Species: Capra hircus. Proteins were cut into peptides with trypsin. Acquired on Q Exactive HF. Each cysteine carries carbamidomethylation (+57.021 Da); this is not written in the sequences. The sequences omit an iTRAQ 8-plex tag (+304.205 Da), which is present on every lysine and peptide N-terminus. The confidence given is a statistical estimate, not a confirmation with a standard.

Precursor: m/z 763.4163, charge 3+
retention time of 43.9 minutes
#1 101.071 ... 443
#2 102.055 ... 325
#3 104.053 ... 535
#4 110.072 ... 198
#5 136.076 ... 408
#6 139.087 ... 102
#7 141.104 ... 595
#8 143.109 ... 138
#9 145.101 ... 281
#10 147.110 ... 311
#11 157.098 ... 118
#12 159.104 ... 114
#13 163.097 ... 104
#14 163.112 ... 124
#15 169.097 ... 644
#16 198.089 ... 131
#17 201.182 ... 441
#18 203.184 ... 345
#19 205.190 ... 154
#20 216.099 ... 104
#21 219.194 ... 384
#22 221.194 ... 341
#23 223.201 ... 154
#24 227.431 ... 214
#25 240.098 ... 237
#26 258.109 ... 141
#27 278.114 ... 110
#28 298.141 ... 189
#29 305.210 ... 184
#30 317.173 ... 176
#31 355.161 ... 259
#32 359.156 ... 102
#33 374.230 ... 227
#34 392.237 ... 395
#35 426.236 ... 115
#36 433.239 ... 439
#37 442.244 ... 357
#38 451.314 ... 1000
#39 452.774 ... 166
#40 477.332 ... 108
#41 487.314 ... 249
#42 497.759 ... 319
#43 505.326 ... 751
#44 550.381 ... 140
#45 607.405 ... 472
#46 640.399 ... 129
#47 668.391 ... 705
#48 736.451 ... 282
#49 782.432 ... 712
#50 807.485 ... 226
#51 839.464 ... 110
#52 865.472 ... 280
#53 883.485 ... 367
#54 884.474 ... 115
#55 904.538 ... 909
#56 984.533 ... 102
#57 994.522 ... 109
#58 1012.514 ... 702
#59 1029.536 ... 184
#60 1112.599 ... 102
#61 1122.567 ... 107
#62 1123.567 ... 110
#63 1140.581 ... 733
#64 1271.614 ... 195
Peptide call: SLYNTEQMLPAEGVK - 99%
Theoretical neutral mass: 2287.2343 Da; Matched intensity: 68%; Bonds covered: 14 of 14; Measured neutral mass: 2287.227 Da; Order not fixed by the main ion series: none
Fragment ions: 451.314: y1 | 550.381: y2 | 607.405: y3 | 736.451: y4 | 807.485: y5 | 904.538: y6 | 452.774: y6^2+ | 392.237: b1 | 505.326: b2 | 668.391: b3 | 782.432: b4 | 883.485: b5 | 1012.514: b6 | 1140.581: b7 | 1271.614: b8 | 487.314: b2-18 | 865.472: b5-18 | 994.522: b6-18 | 1122.567: b7-18 | 1123.567: b7-17 | 477.332: a2 | 640.399: a3 | 984.533: a6 | 157.098: int(GV) | 169.097: int(PA) | 198.089: int(NT-18) | 216.099: int(NT) | 240.098: int(EQ-18) | 258.109: int(EQ) | 278.114: int(YN) | 298.141: int(PAE) | 355.161: int(PAEG) | 359.156: int(TEQ) | 101.071: immonium Q | 102.055: immonium E | 104.053: immonium M | 136.076: immonium Y | 305.210: intact tag